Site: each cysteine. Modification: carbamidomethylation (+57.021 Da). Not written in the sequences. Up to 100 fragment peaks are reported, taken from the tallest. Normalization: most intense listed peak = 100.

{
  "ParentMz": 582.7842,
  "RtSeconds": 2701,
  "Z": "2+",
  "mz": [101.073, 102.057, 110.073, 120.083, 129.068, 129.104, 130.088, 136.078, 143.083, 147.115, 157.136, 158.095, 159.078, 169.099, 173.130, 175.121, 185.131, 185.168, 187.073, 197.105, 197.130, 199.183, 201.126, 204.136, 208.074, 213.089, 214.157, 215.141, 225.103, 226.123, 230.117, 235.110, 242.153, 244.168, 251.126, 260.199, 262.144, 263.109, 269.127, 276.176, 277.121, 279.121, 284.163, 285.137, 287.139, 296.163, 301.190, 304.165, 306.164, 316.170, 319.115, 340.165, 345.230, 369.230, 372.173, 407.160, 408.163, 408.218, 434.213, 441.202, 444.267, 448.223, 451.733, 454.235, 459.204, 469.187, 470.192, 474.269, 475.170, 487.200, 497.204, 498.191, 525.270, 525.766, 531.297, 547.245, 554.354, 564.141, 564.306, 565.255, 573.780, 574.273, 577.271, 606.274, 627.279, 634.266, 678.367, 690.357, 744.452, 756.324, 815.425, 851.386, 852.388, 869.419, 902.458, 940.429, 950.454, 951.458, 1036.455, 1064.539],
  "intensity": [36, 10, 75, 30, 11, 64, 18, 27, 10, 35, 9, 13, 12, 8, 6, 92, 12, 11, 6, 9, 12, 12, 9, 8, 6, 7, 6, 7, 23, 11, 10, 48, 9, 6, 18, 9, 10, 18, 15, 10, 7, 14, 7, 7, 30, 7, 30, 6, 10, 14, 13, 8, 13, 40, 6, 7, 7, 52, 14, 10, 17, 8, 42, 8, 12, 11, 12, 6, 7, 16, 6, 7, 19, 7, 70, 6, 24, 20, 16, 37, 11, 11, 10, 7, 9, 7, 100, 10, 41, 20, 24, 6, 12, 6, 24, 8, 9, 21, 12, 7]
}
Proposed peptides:
  DFSHFGELGR (confidence 99%)
Elemental formula: C52H73N15O16
Monoisotopic mass: 1163.5360 Da
Precursor error: +15.3 ppm
Matched intensity: 41%
Backbone bonds with an ion: 8 of 9
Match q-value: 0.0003
Order not fixed by the main ion series: L8-G9
Explained peaks:
102.057	immonium E
110.073	immonium H
120.083	immonium F
158.095	y1-NH3
175.121	y1
235.110	a2
263.109	b2
345.230	y3
372.173	internal FSH
408.218	y7++
451.733	y8++
459.204	a4
469.187	b4-H2O
474.269	y4
487.200	b4
525.270	y9++
531.297	y5
573.780	prec-H2O++
574.273	prec-NH3++
606.274	a5
634.266	b5
678.367	y6
815.425	y7
902.458	y8

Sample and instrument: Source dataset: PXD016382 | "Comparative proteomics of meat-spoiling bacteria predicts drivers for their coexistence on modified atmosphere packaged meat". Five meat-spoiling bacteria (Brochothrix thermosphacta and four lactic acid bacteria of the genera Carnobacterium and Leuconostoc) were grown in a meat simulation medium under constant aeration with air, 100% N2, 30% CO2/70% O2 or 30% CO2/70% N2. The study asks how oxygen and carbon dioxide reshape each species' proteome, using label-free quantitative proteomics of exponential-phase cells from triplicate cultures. Conditions of this sample: material: bacterial cells; medium: meat simulation medium; time: exponential growth phase. Proteins were digested with trypsin. Run on Q Exactive HF-X, fragmented with HCD.